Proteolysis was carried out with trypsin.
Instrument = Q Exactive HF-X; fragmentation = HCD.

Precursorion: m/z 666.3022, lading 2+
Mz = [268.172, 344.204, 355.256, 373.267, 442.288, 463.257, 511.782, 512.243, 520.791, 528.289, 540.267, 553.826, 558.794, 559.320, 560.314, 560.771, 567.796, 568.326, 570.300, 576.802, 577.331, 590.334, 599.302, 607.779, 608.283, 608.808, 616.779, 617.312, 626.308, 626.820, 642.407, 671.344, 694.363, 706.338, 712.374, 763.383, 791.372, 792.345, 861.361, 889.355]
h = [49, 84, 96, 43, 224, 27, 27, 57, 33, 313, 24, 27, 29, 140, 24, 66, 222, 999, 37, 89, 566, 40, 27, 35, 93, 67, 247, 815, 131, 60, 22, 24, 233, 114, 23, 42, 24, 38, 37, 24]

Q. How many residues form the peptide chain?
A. Length: 10 residues.

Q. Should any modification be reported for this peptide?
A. Yes. The peptide carries the following: a heavy SILAC label on R3, phosphorylation on S4, phosphorylation on S6 and a heavy SILAC label on R10.

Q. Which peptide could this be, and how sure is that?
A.
1. LPR[Label:13C(6)]S[Phospho]PS[Phospho]PYSR[Label:13C(6)]: 99%

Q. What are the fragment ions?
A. 268.172 -> y2 | 355.256 -> b3-H2O | 373.267 -> b3 | 442.288 -> b4-H3PO4 | 512.243 -> y8-H3PO4++ | 528.289 -> y4 | 540.267 -> b4 | 560.771 -> y9-H3PO4++ | 617.312 -> parent-H3PO4++ | 694.363 -> y6-H3PO4 | 706.338 -> b6-H3PO4 | 792.345 -> y6 | 861.361 -> y7-H3PO4

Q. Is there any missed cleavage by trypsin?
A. Missed sites: 0.